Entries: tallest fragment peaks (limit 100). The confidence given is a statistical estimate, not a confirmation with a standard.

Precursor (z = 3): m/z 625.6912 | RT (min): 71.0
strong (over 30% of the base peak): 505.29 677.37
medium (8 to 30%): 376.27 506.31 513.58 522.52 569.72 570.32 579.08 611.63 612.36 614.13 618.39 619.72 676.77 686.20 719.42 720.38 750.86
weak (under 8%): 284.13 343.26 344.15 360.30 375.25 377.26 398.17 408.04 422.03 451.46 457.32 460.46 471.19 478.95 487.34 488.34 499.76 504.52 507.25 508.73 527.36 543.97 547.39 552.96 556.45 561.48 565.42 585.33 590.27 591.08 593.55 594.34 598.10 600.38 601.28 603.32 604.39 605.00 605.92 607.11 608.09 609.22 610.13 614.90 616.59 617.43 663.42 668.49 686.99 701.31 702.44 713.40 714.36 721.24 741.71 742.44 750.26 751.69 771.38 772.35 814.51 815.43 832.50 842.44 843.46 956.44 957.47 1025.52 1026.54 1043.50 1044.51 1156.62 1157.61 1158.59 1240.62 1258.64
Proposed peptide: [TMT6plex]-INQQENSLTLEK[TMT6plex]
Match confidence: almost certain, 99%
Lower-ranked matches: none close
Modifications: a TMT 6/10/11-plex tag on the N-terminus and a TMT 6/10/11-plex tag on K12 | Elemental formula: C75[13C]8H141N19[15N]2O27 | Theoretical neutral mass: 1874.0515 Da | Share of listed intensity explained: 63% | Backbone bonds with an ion: 9 of 11 | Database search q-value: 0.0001 | Protein match: Centromere protein F (CENPF, P49454) | Protein positions: 544-555 | Species: Homo sapiens | Residues whose order the peaks leave open: I1-Q3
Assignments: 376.27: y1 | 505.29: y2 | 618.39: y3 | 719.42: y4 | 360.30: y4++ | 585.33: b3 | 713.40: b4 | 842.44: b5 | 956.44: b6 | 478.95: b6++ | 522.52: b7++ | 1156.62: b8 | 579.08: b8++ | 686.20: b10++ | 750.86: b11++ | 600.38: y3-H2O | 513.58: b7-H2O++ | 569.72: b8-H2O++ | 677.37: b10-H2O++ | 619.72: prec-H2O+++ | 377.26: y1 M+1 | 506.31: y2 M+1 | 601.28: y3-H2O M+1 | 714.36: b4 M+1 | 720.38: y4 M+1

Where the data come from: This sample is of Homo sapiens origin. Recorded for this sample: run type: fraction series; strain: Jurkat; material: cells; health: T-cell acute lymphoblastic leukemia cell line; time: 4 hours; tmt channels: vehicle (DMSO) x3, ALV1 1 µM, ALV2 1 µM; fraction: 6. Peptides were generated by digestion with trypsin. The spectra come from Orbitrap Fusion Lumos, and fragmentation was by CID. Fragments were measured at unit resolution, so match them within 0.5 m/z.